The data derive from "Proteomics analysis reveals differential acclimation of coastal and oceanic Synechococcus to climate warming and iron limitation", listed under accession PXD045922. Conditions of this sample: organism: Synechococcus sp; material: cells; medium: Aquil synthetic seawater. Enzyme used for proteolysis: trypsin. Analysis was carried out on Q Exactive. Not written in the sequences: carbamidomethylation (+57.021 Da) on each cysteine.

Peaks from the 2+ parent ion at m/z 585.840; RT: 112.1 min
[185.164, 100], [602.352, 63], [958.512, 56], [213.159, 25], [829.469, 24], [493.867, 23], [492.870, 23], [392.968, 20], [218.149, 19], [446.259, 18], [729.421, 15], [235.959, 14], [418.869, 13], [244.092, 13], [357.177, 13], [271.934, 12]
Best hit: VLENLGVDLAK (prob. 99%)
Modified residues: none; Molecular formula: C52H91N13O17; Cleavages seen: 5 of 10; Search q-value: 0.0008; Measured neutral mass: 1169.665 Da
Assignments:
  185.164 a_2
  602.352 y_6
  958.512 y_9
  213.159 b_2
  829.469 y_8
  218.149 y_2
  446.259 y_4
  244.092 EN internal
  357.177 LEN internal